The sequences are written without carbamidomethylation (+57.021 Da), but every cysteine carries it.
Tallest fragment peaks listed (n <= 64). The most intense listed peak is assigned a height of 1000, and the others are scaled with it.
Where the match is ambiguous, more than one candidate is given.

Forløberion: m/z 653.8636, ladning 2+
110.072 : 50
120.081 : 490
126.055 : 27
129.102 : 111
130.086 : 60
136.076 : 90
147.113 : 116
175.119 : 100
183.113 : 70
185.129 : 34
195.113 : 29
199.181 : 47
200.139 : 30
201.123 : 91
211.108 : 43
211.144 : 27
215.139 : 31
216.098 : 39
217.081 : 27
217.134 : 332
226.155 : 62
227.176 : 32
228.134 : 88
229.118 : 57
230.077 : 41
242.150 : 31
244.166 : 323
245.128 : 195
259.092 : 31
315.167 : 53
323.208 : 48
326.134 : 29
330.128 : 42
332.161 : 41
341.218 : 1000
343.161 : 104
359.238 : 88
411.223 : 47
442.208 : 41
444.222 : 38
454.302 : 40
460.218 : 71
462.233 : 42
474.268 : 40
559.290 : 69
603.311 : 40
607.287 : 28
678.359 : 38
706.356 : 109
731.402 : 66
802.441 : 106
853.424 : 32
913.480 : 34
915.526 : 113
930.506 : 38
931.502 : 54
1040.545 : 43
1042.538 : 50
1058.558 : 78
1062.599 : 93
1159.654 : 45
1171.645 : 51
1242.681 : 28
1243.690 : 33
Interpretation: FPFSQVFLPPK (0.99)
Mods: none
Elemental formula: C67H95N13O14
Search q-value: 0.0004
Assigned peaks:
* 120.08 = imm. F
* 129.10 = y1-H2O
* 130.09 = y1-NH3
* 147.11 = y1
* 195.11 = int. PP
* 200.14 = int. QV-CO
* 211.14 = int. LP
* 216.10 = int. SQ
* 217.13 = a2
* 226.16 = y2-H2O
* 228.13 = int. QV
* 244.17 = y2
* 245.13 = b2
* 315.17 = int. SQV
* 323.21 = y3-H2O
* 332.16 = int. PFS
* 341.22 = y3
* 454.30 = y4
* 460.22 = int. PFSQ
* 462.23 = int. FSQV
* 559.29 = int. PFSQV
* 607.29 = b5
* 678.36 = a6
* 706.36 = b6
* 853.42 = b7
* 915.53 = y8
* 1062.60 = y9
* 1159.65 = y10

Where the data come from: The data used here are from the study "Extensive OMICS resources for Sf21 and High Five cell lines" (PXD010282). Organisms in this study: Spodoptera frugiperda and Trichoplusia ni. Experimental condition: strain: Sf21; material: cells; extract: tryptic peptides, high pH reversed-phase prefractionated; method: MaxQuant Andromeda peak list, HCD FTMS. Proteolysis was carried out with trypsin. Peaks come from MaxQuant's processed lists, in which most multiply charged fragments are given as 1+.